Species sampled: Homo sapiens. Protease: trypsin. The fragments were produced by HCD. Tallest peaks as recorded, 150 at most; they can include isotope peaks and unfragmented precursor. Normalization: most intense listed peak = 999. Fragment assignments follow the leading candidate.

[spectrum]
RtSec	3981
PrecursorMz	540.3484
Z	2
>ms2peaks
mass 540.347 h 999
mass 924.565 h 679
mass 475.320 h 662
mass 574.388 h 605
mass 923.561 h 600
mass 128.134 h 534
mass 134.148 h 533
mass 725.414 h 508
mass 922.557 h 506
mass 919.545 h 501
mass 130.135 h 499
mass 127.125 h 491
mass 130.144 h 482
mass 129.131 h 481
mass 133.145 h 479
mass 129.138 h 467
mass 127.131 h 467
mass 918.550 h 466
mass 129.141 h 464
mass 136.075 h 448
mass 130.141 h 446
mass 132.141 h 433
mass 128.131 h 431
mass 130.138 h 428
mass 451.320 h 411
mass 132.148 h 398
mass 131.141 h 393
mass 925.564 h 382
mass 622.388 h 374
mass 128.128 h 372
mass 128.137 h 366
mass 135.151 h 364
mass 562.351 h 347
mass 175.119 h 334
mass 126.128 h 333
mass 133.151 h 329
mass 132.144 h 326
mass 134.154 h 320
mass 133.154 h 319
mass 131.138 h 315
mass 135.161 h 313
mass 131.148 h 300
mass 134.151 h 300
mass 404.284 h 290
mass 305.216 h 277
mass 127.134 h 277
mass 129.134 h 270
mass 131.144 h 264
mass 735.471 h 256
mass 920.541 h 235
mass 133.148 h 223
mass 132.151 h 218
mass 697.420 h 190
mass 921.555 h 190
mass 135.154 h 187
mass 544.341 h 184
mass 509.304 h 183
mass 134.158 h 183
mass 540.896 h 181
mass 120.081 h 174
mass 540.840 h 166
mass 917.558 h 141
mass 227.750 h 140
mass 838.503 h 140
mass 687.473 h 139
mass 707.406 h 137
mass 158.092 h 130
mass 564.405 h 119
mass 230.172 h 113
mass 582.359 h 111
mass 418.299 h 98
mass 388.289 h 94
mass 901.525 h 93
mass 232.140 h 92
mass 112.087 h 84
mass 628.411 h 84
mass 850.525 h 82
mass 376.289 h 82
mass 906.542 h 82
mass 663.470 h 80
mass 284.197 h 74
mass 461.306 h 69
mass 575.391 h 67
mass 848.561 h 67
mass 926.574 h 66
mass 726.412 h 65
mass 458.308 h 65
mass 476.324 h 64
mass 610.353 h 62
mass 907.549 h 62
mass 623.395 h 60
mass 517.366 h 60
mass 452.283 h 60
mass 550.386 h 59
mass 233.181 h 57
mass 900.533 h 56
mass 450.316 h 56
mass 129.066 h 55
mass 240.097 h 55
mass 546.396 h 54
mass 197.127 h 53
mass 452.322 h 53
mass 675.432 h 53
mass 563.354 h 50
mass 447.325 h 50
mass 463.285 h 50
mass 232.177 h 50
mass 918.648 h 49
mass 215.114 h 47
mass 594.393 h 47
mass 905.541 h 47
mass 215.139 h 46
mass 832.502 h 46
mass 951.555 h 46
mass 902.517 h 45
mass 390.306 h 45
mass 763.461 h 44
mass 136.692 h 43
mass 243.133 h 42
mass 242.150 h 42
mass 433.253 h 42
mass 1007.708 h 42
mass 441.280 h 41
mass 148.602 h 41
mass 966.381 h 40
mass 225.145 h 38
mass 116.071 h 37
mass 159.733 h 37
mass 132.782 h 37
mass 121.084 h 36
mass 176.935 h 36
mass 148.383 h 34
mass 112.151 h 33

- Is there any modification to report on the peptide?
  Reportable modification: yes; a TMTpro tag on the N-terminus.

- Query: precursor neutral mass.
  Computed: 1078.682 Da. Method: (m/z − 1.00728) × 2.

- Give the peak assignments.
  precursor++	540.35
reporter ion	128.13
reporter ion	134.15
reporter ion	130.14
reporter ion	127.13
reporter ion	130.14
reporter ion	129.13
reporter ion	133.15
reporter ion	129.14
reporter ion	127.13
reporter ion	129.14
reporter ion	130.14
reporter ion	132.14
reporter ion	128.13
reporter ion	130.14
reporter ion	132.15
reporter ion	131.14
b3	622.39
reporter ion	128.13
reporter ion	128.14
reporter ion	135.15
y1	175.12
reporter ion	126.13
reporter ion	133.15
reporter ion	132.14
reporter ion	134.15
reporter ion	133.15
reporter ion	131.14
reporter ion	135.16
reporter ion	131.15
reporter ion	134.15
intact tag	305.22
reporter ion	127.13
reporter ion	129.13
reporter ion	131.14
b4	735.47
reporter ion	133.15
reporter ion	132.15
reporter ion	135.15
b2	509.30
reporter ion	134.16
F immonium	120.08
y1-NH3	158.09
y2	232.14
R-NH3 immonium	112.09
y6	628.41
b5	848.56
y4	458.31
b3 isotope	623.40
b1	452.28
y2-NH3	215.11
a3	594.39
y4-NH3	441.28
F immonium isotope	121.08

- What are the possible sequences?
  [TMTpro]-FGILIGR
Match confidence: 95%

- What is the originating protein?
  Proline-, glutamic acid- and leucine-rich protein 1 (PELP1, Q8IZL8), residues 394 to 400.

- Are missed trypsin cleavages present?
  None were missed.